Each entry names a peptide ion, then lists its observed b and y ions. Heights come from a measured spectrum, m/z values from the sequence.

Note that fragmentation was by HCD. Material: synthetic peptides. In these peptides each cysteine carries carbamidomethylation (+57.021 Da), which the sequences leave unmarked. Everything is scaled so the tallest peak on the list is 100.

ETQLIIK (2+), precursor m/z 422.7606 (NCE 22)
147.113 49 "y(1)"
231.098 6 "b(2)"
260.197 100 "y(2)"
307.715 8 "y(5)²⁺"
358.239 5 "y(6)²⁺"
373.281 72 "y(3)"
472.240 2 "b(4)"
486.365 54 "y(4)"
585.324 2 "b(5)"
614.424 35 "y(5)"
715.471 8 "y(6)"

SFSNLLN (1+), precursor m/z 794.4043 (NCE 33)
133.061 6 "y(1)"
235.108 61 "b(2)"
246.145 16 "y(2)"
322.140 16 "b(3)"
436.183 32 "b(4)"
549.267 100 "b(5)"
662.351 11 "b(6)"

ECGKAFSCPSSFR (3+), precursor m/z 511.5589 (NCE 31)
175.119 6 "y(1)"
290.081 3 "b(2)"
297.156 28 "y(5)²⁺"
322.187 2 "y(2)"
377.171 3 "y(6)²⁺"
390.671 1 "b(7)²⁺"
409.219 22 "y(3)"
496.251 22 "y(4)"
593.304 100 "y(5)"
622.298 7 "y(11)²⁺"
693.302 1 "b(6)"
702.313 3 "y(12)²⁺"
753.335 5 "y(6)"
780.334 2 "b(7)"
840.367 4 "y(7)"
987.435 2 "y(8)"
1058.472 3 "y(9)"

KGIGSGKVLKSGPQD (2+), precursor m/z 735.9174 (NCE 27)
299.208 13 "b(3)"
359.156 27 "y(3)"
416.178 15 "y(4)"
503.210 30 "y(5)"
605.369 9 "b(13)²⁺"
628.378 15 "b(7)"
631.305 23 "y(6)"
643.359 27 "y(13)²⁺"
669.399 100 "b(14)²⁺"
671.870 80 "y(14)²⁺"
744.389 22 "y(7)"
840.530 22 "b(9)"
843.457 18 "y(8)"
968.625 32 "b(10)"
1112.679 16 "b(12)"
1172.627 20 "y(12)"

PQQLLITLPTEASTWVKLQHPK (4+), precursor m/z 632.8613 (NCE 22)
541.295 43 "y(14)³⁺"
578.989 6 "y(15)³⁺"
580.345 7 "b(5)"
693.429 6 "b(6)"
712.388 3 "y(12)²⁺"
762.427 3 "b(20)³⁺"
762.912 3 "y(13)²⁺"
794.477 10 "b(7)"
811.438 100 "y(14)²⁺"
867.981 4 "y(15)²⁺"
907.561 3 "b(8)"
918.504 6 "y(16)²⁺"

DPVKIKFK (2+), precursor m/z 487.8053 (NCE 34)
147.113 29 "y(1)"
213.087 21 "b(2)"
294.181 20 "y(2)"
312.155 13 "b(3)"
332.231 3 "y(5)²⁺"
381.765 5 "y(6)²⁺"
414.753 1 "b(7)²⁺"
422.276 13 "y(3)"
430.292 100 "y(7)²⁺"
440.250 6 "b(4)"
535.360 25 "y(4)"
553.334 8 "b(5)"
663.455 47 "y(5)"
681.429 2 "b(6)"
762.524 21 "y(6)"
828.498 6 "b(7)"
859.576 2 "y(7)"